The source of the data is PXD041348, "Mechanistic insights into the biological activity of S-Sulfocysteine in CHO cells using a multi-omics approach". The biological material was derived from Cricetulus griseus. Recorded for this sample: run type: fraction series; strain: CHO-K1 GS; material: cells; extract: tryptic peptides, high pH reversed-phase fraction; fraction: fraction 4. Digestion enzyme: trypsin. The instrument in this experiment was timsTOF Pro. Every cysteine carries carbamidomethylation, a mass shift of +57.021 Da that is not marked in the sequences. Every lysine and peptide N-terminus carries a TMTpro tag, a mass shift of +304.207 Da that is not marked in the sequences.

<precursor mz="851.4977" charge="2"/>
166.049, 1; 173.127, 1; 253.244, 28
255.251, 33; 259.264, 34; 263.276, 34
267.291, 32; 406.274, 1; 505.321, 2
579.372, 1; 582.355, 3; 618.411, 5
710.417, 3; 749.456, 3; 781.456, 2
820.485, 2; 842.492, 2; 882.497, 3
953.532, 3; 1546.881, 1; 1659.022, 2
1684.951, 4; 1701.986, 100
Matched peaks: [(582.355, "y2"), (710.417, "y3"), (781.456, "y4"), (882.497, "y5"), (953.532, "y6"), (505.321, "b2"), (618.411, "b3"), (749.456, "b4"), (820.485, "b5"), (842.492, "prec-H2O^2"), (1701.986, "prec")]
Peptide: TVLMATAQMK
Estimated probability: 90%
Formula: C62[13C]14H134N14[15N]4O20S2; Monoisotopic mass: 1700.9814 Da; Precursor mass error: -0.3 ppm; Intensity explained: 42%; Bond coverage: 7 of 9; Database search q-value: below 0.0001; Measured neutral mass: 1700.981 Da; Stretches of unproven order: T1-V2, M9-K10